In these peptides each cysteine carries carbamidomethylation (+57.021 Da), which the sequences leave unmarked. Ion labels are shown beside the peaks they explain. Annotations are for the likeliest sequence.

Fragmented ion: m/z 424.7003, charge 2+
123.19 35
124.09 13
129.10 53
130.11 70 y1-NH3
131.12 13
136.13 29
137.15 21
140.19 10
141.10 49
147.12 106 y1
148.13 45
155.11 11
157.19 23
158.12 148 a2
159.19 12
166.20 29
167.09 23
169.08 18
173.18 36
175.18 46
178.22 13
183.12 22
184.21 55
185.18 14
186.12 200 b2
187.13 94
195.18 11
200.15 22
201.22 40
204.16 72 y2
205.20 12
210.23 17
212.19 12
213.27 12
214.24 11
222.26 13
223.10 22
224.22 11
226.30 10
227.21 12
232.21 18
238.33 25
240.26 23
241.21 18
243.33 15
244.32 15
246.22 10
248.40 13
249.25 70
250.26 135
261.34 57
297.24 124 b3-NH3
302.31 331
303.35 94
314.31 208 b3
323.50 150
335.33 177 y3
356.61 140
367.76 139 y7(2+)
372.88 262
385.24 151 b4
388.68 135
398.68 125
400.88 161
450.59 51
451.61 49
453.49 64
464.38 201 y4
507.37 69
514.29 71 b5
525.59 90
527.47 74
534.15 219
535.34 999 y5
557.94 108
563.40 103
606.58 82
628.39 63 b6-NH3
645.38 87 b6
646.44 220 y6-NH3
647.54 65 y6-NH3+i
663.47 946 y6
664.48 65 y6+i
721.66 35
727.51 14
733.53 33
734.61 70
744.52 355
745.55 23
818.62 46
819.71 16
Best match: NAQAEMGK (almost certain)
Mods: none; Molecular formula: C33H57N11O13S; Calculated mass: 847.3858 Da; Share of listed intensity explained: 50%; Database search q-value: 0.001; Precursor neutral mass: 847.386 Da; Stretches of unproven order: none

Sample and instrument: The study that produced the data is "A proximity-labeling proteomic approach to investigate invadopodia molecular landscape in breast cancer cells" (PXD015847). Origin (species): Homo sapiens. Experimental condition: strain: MDA-MB-231; material: cells; extract: avidin pulldown of biotinylated proteins. Proteolytic enzyme: trypsin. MS used: LTQ Orbitrap Velos. MS2 resolution: low (0.5 m/z tolerance).